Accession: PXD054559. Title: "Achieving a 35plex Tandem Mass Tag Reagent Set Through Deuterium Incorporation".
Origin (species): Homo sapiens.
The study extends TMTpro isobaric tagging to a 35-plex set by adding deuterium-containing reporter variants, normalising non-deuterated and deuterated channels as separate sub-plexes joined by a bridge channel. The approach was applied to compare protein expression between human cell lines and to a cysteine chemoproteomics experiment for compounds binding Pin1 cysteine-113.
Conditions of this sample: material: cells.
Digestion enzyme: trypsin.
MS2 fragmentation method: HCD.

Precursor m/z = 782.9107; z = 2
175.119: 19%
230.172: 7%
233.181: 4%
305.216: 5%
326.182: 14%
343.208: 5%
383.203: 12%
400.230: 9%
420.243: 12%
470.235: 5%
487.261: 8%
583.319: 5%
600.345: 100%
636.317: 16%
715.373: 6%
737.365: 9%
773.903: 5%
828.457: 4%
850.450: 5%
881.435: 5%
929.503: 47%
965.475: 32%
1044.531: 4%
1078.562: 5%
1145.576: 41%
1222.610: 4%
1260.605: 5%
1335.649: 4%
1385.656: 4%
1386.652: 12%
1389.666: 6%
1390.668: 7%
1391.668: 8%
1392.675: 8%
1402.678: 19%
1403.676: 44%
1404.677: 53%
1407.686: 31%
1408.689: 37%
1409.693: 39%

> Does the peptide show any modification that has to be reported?
Yes, the peptide bears a TMTpro tag on the N-terminus.

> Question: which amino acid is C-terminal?
That is arginine (R).

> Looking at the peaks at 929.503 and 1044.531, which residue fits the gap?
Delta = 115.028; match: aspartate (D) (residue mass 115.027).

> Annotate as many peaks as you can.
175.119 y1, 343.208 y3, 400.230 y4, 487.261 y5, 600.345 y6, 715.373 y7, 828.457 y8, 929.503 y9, 1044.531 y10, 1145.576 y11, 420.243 b1, 636.317 b3, 737.365 b4, 850.450 b5, 965.475 b6, 1078.562 b7, 1222.610 b9, 326.182 y3-NH3, 383.203 y4-NH3, 470.235 y5-NH3, 583.319 y6-NH3, 773.903 prec-H2O++, 305.216 whole tag

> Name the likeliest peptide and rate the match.
[TMTpro]-DTDTLDLSGPAR [secure, 99%]

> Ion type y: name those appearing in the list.
y1, y3, y4, y5, y6, y7, y8, y9, y10 and y11.

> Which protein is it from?
Pre-mRNA-splicing factor ATP-dependent RNA helicase DHX16 (DHX16, O60231), residues 49 to 60.